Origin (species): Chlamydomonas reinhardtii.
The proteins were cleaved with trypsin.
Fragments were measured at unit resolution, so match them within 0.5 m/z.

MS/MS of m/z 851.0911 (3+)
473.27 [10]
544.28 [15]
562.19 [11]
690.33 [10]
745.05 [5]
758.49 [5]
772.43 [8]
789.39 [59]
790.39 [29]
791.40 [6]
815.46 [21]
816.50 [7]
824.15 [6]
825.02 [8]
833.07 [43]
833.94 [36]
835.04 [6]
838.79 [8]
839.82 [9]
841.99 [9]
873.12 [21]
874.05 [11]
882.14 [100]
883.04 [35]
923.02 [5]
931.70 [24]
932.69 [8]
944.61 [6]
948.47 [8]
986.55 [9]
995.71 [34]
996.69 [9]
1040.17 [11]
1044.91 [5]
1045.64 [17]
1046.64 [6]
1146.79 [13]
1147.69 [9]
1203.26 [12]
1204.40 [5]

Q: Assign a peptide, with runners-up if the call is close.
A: DAFEVQVPSM[Oxidation]GESITEGTIANVLK (0.99)

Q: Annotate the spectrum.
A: 473.27 -> y_4, 544.28 -> y_5, 562.19 -> b_5, 690.33 -> b_6, 745.05 -> b_14-H2O++, 758.49 -> y_7, 772.43 -> b_7-NH3, 789.39 -> b_7, 790.39 -> b_7 isotope, 815.46 -> y_8, 816.50 -> y_8 isotope, 833.07 -> y_16++, 873.12 -> y_17-H2O++, 882.14 -> y_17++, 931.70 -> y_18++, 944.61 -> y_9, 986.55 -> y_19-H2O++, 995.71 -> y_19++, 1040.17 -> b_20++, 1044.91 -> y_20++, 1045.64 -> y_10, 1046.64 -> y_10 isotope, 1146.79 -> b_22++, 1203.26 -> b_23++

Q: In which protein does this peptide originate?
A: dihydrolipoyllysine-residue succinyltransferase (CHLRE_07g343700v5, A8ITS8), residues 82 to 105.

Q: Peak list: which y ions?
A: y4, y5, y7, y8, y9, y10, y16, y17, y18, y19 and y20.

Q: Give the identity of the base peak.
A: That's y_17++ at m/z 882.14, in other words the last 17 residues (PSMGESITEGTIANVLK), charge 2+.